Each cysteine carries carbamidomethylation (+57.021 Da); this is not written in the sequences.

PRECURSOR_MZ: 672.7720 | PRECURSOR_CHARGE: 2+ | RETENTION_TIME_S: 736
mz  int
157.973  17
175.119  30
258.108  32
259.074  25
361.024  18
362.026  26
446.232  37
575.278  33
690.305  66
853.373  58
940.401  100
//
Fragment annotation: y1 (175.119), y4 (446.232), y5 (575.278), y6 (690.305), y7 (853.373), y8 (940.401), b3 (258.108)
Proposed peptide: GAEM(+15.99)SYDEAEAR, confident
Mods: oxidation on M4
Monoisotopic mass: 1343.5300 Da
Mass error: -0.4 ppm
Intensity explained: 80%
Precursor neutral mass: 1343.529 Da

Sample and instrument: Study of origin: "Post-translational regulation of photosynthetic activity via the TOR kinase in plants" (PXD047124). Species of origin: Nicotiana benthamiana. Sample conditions: material: leaf; treatment: biotin labelling; extract: streptavidin enrichment of biotinylated proteins. The digest was prepared with trypsin. Which instrument and fragmentation? Q Exactive and HCD.